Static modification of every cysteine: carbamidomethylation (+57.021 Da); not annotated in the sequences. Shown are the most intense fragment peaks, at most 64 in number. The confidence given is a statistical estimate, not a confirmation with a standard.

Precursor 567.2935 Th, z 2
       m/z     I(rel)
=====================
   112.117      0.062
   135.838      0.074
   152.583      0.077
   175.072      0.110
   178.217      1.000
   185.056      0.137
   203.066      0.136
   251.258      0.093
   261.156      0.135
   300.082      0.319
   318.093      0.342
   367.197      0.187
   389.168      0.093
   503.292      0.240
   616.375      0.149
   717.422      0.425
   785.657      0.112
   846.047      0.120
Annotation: {"y2": 261.16, "y3": 503.29, "y4": 616.38, "y5": 717.42, "b2": 203.07, "b3": 318.09, "b2-H2O": 185.06, "b3-H2O": 300.08, "a2": 175.07}
Call: DSDVTLK[GG]NK [high, 85%]; else DSDVTLKNK[GG] [very low, 15%]
Mods: a diglycine remnant of ubiquitin on K7
Bonds covered: 6 of 8
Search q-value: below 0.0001
Protein's organism: Homo sapiens
Precursor neutral mass: 1132.572 Da
Order taken from the database: D1-S2, N8-K9

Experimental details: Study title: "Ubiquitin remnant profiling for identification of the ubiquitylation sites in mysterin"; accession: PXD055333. Sampled organism(s): Homo sapiens. Sample details: strain: HEK293T; material: cells; genotype: mysterin ATPase mutant (K2426A/K2775A) overexpression; extract: K-ε-GG ubiquitin remnant peptide enrichment. The protease here was trypsin. Spectra were recorded on Orbitrap Fusion Lumos using HCD fragmentation.